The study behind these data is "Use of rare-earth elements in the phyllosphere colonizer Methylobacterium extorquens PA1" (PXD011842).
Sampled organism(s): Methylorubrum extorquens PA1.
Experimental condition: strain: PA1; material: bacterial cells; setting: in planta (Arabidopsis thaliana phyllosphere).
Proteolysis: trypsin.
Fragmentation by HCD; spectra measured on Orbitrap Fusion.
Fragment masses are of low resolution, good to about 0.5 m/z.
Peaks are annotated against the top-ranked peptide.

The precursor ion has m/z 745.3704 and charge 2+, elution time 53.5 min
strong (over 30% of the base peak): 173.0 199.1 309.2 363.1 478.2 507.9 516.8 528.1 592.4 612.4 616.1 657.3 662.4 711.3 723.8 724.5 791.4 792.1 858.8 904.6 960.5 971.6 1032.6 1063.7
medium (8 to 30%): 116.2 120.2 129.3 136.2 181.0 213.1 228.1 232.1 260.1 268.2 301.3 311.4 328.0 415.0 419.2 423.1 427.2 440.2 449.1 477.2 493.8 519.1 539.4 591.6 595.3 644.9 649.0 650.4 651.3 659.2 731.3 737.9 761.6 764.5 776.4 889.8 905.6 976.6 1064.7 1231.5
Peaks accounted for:
* 363.1 = y3
* 478.2 = y4
* 591.6 = y5
* 662.4 = y6
* 791.4 = y7
* 904.6 = y8
* 1032.6 = y9
* 516.8 = y9^2+
* 616.1 = y11^2+
* 173.0 = b2
* 260.1 = b3
* 440.2 = b5-H2O
* 232.1 = y2 or a3
* 905.6 = y8 M+1
ID: TASPTQIEAIDMGR
ID confidence: 0.99
Not ruled out: none close
Modified residues: none
Elemental formula: C61H104N18O23S
Calculated mass: 1488.7242 Da
Share of listed intensity explained: 31%
Species: Methylorubrum extorquens
Precursor neutral mass: 1488.726 Da
Residues whose order the peaks leave open: T1-A2, P4-T5, M12-R14